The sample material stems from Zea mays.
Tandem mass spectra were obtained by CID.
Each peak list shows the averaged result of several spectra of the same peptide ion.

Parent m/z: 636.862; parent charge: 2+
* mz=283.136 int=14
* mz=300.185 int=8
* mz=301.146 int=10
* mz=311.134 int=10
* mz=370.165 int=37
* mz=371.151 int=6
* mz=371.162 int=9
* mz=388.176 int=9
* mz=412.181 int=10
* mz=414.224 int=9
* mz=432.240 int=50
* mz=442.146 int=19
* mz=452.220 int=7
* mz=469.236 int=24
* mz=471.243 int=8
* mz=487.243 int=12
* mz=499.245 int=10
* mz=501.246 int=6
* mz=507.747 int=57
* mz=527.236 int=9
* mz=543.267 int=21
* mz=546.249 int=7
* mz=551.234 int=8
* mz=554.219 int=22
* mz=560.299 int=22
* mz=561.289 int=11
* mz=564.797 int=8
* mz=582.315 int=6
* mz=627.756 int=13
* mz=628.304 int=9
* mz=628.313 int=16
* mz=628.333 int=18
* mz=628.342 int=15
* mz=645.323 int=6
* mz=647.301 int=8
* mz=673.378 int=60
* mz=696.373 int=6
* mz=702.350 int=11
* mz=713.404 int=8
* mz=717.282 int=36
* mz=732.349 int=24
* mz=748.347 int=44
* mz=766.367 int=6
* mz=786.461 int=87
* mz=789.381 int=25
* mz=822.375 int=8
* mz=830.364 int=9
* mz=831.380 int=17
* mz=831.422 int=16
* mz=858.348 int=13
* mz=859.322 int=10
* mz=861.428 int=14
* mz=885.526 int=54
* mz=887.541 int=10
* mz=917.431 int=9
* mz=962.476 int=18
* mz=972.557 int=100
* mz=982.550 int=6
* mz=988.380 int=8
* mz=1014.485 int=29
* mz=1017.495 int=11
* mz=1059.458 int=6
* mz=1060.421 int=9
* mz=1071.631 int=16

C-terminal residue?
Lysine [K].

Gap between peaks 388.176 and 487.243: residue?
The two peaks differ by 99.067; this matches valine (V), residue mass 99.068.

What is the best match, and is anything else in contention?
SNVSVIIQPTSK
Reliability: high
Other possibilities: n/a

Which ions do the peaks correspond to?
b_3-H2O+ (283.136); internal SVI (300.185); b_3+ (301.146); b_4-H2O+ (370.165); b_4-NH3+ (371.151); b_4-H2O+ M+1 (371.162); b_4+ (388.176); y_4-H2O+ (414.224); y_4+ (432.240); b_5-H2O+ (469.236); b_5+ (487.243); y_5-NH3+ (543.267); y_5+ (560.299); b_6-H2O+ (582.315); parent-NH3++ (628.342); y_6+ (673.378); b_7-NH3+ (696.373); b_7+ (713.404); y_7+ (786.461); y_8+ (885.526); y_9+ (972.557); y_10+ (1071.631)